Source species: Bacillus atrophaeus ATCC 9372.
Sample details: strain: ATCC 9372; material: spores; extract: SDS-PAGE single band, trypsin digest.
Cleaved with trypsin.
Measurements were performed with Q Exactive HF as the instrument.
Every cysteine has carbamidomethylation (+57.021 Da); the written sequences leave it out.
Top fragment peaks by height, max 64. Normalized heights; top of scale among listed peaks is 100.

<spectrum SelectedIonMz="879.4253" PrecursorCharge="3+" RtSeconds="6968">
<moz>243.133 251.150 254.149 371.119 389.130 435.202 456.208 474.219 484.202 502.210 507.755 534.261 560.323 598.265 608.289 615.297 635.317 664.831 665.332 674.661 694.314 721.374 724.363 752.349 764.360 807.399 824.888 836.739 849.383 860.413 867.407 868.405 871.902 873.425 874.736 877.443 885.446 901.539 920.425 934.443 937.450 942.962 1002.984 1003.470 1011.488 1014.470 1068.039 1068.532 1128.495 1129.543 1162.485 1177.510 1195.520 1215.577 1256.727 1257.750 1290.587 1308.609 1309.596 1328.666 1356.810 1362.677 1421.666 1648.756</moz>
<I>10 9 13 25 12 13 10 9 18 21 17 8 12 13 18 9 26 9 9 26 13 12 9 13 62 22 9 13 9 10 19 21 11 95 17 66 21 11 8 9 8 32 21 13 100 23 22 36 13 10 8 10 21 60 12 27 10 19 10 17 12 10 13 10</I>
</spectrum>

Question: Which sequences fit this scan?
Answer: ESGDLIHDAQELISNHLETVMER
Estimated probability: 99%

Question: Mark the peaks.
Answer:
mz,ion
243.133,int. EL
251.150,int. IH
371.119,b4-H2O
389.130,b4
435.202,y3
474.219,a5
484.202,b5-H2O
502.210,b5
507.755,y8²⁺
598.265,b11²⁺
608.289,y10²⁺
615.297,b6
635.317,y5
664.831,y11²⁺
665.332,y11²⁺ isotope
721.374,y12²⁺
724.363,a7
752.349,b7
764.360,y6
807.399,y21³⁺
860.413,y7-NH3
871.902,b16-NH3²⁺
873.425,parent-H2O³⁺
877.443,y7
885.446,y15²⁺
934.443,y16-NH3²⁺
942.962,y16²⁺
1011.488,y17²⁺
1068.039,y18²⁺
1068.532,y18²⁺ isotope
1177.510,b11-H2O
1195.520,b11
1215.577,y10
1290.587,b12-H2O
1308.609,b12
1328.666,y11